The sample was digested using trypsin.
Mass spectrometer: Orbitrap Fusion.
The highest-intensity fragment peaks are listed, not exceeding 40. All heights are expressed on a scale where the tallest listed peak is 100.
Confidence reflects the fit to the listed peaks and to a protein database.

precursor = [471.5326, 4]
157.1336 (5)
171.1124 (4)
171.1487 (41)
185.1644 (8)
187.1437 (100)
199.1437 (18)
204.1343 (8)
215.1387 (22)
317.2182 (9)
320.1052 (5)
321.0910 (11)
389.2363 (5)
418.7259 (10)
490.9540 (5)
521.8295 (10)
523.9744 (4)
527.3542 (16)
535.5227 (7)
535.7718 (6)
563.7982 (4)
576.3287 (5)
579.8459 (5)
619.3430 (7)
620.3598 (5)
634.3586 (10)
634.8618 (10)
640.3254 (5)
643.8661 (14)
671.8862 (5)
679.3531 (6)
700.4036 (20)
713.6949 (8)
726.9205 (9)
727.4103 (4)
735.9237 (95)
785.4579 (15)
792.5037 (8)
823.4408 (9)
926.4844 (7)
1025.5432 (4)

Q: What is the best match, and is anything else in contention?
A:
#1 TIVVAIEDHIKHPLIGK (0.99)

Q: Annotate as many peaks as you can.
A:
- y2, 204.1343
- y3, 317.2182
- y5, 527.3542
- y7, 792.5037
- y9(2+), 521.8295
- y11(2+), 643.8661
- y12(2+), 700.4036
- y13(2+), 735.9237
- y13(3+), 490.9540
- y14(2+), 785.4579
- y14(3+), 523.9744
- b2, 215.1387
- b13(2+), 727.4103
- y11-H2O(2+), 634.8618
- y13-H2O(2+), 726.9205
- a2, 187.1437
- VA internal, 171.1124
- VV-CO internal, 171.1487
- VV internal, 199.1437

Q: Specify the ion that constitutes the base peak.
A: It is a2 at m/z 187.1437: the first 2 residues (TI), charge 1+, minus CO.